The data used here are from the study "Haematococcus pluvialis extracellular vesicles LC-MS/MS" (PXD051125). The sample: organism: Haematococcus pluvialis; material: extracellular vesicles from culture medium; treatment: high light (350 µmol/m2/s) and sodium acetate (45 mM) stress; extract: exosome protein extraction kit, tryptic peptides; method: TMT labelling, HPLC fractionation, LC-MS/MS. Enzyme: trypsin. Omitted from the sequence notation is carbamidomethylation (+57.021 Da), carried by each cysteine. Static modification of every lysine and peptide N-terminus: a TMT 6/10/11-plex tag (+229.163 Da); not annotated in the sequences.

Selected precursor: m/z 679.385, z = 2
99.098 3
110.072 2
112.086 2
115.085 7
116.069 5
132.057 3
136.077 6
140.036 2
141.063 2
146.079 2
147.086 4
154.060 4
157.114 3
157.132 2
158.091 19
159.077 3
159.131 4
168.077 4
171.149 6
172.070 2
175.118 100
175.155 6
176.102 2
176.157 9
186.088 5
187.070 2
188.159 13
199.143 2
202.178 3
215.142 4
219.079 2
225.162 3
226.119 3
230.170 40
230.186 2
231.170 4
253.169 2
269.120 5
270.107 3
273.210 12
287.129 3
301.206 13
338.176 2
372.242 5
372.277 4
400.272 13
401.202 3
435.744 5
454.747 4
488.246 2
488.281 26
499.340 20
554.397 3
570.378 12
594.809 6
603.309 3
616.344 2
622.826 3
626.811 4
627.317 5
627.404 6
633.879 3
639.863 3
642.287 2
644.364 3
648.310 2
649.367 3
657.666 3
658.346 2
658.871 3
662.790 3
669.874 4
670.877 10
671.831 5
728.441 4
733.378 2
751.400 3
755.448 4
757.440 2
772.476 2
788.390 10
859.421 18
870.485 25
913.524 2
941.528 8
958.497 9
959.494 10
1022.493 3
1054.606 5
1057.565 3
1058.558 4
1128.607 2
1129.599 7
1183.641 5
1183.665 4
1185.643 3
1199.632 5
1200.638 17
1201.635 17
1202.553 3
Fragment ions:
175.118,y1
230.170,whole tag
488.281,y4
870.485,b7
499.340,b3
158.091,y1-NH3
859.421,y8
301.206,b1
400.272,b2
570.378,b4
273.210,a1
959.494,y9 isotope
670.877,p-NH3++
788.390,y7
958.497,y9
941.528,b8
171.149,internal VV-CO
627.404,b5
186.088,internal GQ
1183.641,b10
1054.606,b9
372.277,a2
755.448,b6
1057.565,y10
603.309,y5
159.077,internal DA-CO
199.143,internal VV
112.086,immonium R-NH3
187.070,internal DA
913.524,a8
Shortlist:
  AVVAGQDALER (confident, 99%)
Modifications: only the fixed ones | Backbone bonds with an ion: 10 of 10 | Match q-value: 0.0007 | Order taken from the database: none